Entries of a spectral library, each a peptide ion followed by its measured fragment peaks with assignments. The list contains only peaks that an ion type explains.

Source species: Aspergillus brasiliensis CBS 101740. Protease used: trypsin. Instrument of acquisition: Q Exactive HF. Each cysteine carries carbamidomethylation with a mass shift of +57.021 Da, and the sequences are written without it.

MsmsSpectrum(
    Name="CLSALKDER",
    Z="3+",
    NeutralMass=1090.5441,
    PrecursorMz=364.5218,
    peaks=[(84.04, 29, "E-H2O immonium"), (84.08, 72, "K-NH3 immonium"), (86.10, 99, "L/I immonium"), (131.08, 42, "int. SA-CO"), (133.04, 47, "a1"), (159.08, 19, "int. SA"), (175.12, 35, "y1"), (246.13, 57, "a2"), (304.16, 100, "y2"), (343.14, 14, "b3-H2O"), (409.72, 45, "y7++"), (419.19, 35, "y3"), (547.28, 35, "y4"), (660.37, 29, "y5")]
)
Assignment confidence: 0.99

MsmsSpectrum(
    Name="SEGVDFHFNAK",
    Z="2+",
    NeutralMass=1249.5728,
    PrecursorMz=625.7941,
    peaks=[(110.07, 36, "H immonium"), (120.08, 25, "F immonium"), (129.10, 100, "y1-H2O"), (147.11, 33, "y1"), (189.09, 87, "a2"), (217.08, 65, "b2"), (274.10, 64, "b3"), (332.19, 23, "y3"), (479.26, 38, "y4"), (616.32, 35, "y5"), (763.39, 35, "y6"), (878.41, 53, "y7"), (1034.49, 31, "y9")]
)
Assignment confidence: 0.99

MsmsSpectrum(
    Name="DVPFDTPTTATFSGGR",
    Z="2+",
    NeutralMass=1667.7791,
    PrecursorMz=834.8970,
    peaks=[(120.08, 32, "F immonium"), (175.12, 10, "y1"), (187.11, 13, "a2"), (217.13, 41, "int. PF-CO"), (245.13, 19, "int. PF"), (249.12, 9, "int. TF"), (360.15, 51, "int. PFD"), (461.20, 27, "int. PFDT"), (624.32, 14, "y6"), (718.84, 13, "y14-H2O++"), (727.85, 15, "y14++"), (796.38, 12, "y8"), (976.49, 9, "y10-H2O"), (994.49, 100, "y10"), (1095.53, 34, "y11"), (1210.57, 28, "y12"), (1357.62, 18, "y13"), (1454.67, 12, "y14")]
)
Assignment confidence: 0.99